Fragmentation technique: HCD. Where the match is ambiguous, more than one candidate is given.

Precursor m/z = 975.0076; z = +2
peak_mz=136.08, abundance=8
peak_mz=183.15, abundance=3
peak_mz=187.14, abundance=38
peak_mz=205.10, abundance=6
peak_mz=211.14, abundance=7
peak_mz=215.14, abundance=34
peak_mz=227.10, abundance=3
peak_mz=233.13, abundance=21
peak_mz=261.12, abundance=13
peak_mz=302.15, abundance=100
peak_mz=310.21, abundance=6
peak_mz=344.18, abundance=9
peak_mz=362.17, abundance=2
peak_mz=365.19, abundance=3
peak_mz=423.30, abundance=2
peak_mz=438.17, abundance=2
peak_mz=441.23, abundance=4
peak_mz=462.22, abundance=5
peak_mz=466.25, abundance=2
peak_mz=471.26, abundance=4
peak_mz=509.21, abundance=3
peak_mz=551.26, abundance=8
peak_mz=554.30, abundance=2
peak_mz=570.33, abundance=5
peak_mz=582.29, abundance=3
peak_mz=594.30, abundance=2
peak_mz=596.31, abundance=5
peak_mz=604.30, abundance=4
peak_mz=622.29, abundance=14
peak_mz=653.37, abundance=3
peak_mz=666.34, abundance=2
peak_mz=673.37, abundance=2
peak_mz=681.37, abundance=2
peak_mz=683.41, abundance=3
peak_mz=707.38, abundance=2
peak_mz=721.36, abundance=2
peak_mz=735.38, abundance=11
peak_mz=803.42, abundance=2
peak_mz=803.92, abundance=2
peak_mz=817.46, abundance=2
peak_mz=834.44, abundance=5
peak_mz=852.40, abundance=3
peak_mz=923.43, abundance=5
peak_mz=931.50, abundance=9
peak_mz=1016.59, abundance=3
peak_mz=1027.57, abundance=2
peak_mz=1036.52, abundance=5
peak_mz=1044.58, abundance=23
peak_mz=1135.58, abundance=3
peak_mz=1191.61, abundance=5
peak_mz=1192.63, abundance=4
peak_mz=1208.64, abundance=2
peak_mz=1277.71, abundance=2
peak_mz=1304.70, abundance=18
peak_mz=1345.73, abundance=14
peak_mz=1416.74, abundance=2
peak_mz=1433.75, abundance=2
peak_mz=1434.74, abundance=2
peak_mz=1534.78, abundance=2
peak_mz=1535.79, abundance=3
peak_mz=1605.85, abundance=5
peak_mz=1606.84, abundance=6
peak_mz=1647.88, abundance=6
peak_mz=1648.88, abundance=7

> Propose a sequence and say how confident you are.
TLEPYPLVIAGEHNIPW - 99%

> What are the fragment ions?
| m/z | ion |
|---|---|
| 205.10 | y1+ +W |
| 302.15 | y2+ +P |
| 666.34 | y5+ +HNI |
| 852.40 | y7+ +GE |
| 923.43 | y8+ +A |
| 462.22 | y8++ |
| 1036.52 | y9+ +I |
| 1135.58 | y10+ +V |
| 1345.73 | y12+ +PL |
| 673.37 | y12++ |
| 1605.85 | y14+ +PY |
| 803.42 | y14++ |
| 215.14 | b2+ +TL |
| 344.18 | b3+ +E |
| 441.23 | b4+ +P |
| 604.30 | b5+ +Y |
| 1534.78 | b14+ |
| 1647.88 | b15+ +I |
| 187.14 | a2+ |
| 183.15 | int(PL-CO) |
| 211.14 | int(PL) |
| 227.10 | int(EP) |
| 233.13 | int(PY-CO) |
| 261.12 | int(PY) |
| 310.21 | int(PLV) |
| 365.19 | int(HNI) |
| 423.30 | int(PLVI) |
| 438.17 | int(GEHN) |
| 471.26 | int(PYPL) |
| 570.33 | int(PYPLV) |
| 683.41 | int(PYPLVI) |
| 136.08 | immonium Y |
| 803.92 | y14++ isotope |
| 1535.79 | b14+ isotope |
| 1606.84 | y14+ isotope |
| 1648.88 | b15+ isotope |

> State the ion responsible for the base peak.
The peak at m/z 302.15 is y2+: the last 2 residues (PW), charge 1+.